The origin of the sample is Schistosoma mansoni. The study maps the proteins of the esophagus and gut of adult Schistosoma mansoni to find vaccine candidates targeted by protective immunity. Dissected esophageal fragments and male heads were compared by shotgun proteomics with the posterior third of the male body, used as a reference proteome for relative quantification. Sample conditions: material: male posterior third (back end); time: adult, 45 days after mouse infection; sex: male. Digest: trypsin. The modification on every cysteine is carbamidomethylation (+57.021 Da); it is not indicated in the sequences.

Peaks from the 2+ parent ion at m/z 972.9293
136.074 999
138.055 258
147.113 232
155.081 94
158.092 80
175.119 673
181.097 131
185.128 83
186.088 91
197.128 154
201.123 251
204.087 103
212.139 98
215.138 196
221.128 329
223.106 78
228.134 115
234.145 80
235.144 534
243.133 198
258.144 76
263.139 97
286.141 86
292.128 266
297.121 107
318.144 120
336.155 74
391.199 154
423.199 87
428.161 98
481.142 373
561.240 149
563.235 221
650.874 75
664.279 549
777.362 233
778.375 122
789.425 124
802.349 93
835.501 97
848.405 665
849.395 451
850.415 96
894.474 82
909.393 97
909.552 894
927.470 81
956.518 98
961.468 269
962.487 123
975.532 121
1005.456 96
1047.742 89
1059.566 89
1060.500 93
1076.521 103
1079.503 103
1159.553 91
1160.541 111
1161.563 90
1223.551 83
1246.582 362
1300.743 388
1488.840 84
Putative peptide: TFSANNSM(+15.99)DIALTNCNR (prob. 98%)
Precursor error: -1.3 ppm; Bonds covered: 8 of 16; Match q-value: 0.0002; Measured neutral mass: 1943.844 Da; Order not shown by the fragments: T1-S3, A4-S7, D9-I10, N14-N16
Labelled peaks: 175.119 (y1+), 848.405 (y7+), 664.279 (y5+), 1246.582 (y11-CH4SO+), 221.128 (a2+), 777.362 (y6+), 563.235 (y4+), 318.144 (b3-H2O+), 1076.521 (y9+), 1159.553 (y10-CH4SO+), 1223.551 (y10+), 158.092 (y1-NH3+), 336.155 (b3+)